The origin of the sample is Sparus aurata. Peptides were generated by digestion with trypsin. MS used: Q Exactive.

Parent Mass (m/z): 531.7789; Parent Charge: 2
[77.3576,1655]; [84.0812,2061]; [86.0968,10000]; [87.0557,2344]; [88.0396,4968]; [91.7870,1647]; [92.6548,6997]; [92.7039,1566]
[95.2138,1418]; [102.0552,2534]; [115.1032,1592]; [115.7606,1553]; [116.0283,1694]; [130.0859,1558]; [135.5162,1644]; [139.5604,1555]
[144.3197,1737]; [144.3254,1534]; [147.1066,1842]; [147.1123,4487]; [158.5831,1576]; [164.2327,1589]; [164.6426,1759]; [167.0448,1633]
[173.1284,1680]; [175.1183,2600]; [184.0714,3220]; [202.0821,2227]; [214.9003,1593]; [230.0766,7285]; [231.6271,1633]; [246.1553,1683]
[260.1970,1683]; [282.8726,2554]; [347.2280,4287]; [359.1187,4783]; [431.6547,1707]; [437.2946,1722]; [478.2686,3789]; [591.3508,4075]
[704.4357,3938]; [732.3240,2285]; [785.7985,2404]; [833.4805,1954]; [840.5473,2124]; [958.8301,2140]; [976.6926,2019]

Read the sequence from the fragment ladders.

The precursor's neutral mass is 1061.543 Da, given m/z 531.7789 and charge 2+.

We read the y series from the C-terminus, starting from water plus a proton (19.018):
y1 147.1123: +128.0945 = K
y2 260.1970: +113.0847 = L/I
y3 347.2280: +87.0310 = S
y4 478.2686: +131.0406 = M
y5 591.3508: +113.0822 = L/I
y6 704.4357: +113.0849 = L/I
y7 833.4805: +129.0448 = E
Beyond the last y ion, up to the whole peptide (MH+): 229.07 = a gap that fits D + N (order open)

b-ion series, N-terminus onward, starting at 1.007 (a proton):
b2 230.0766: +229.0693 = a gap that fits D + N (order open)
b3 359.1187: +129.0421 = E

Putting the steps together: {229.0693}ELLMSLK. This is not a full sequence. Leu and Ile weigh the same, so both are written L.

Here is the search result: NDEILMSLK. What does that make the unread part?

ND weighs 229.070, for the gap of 229.0693.
Calculated mass 1061.543 Da; observed 1061.543 Da.

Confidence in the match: 0.99
Matched peaks: 147.1123 y1 +K, 260.1970 y2 +L, 347.2280 y3 +S, 478.2686 y4 +M, 591.3508 y5 +L, 704.4357 y6 +I, 833.4805 y7 +E, 230.0766 b2 +ND, 359.1187 b3 +E, 130.0859 y1-NH3, 87.0557 a1, 202.0821 a2, 84.0812 immonium K-NH3, 86.0968 immonium L/I, 88.0396 immonium D, 102.0552 immonium E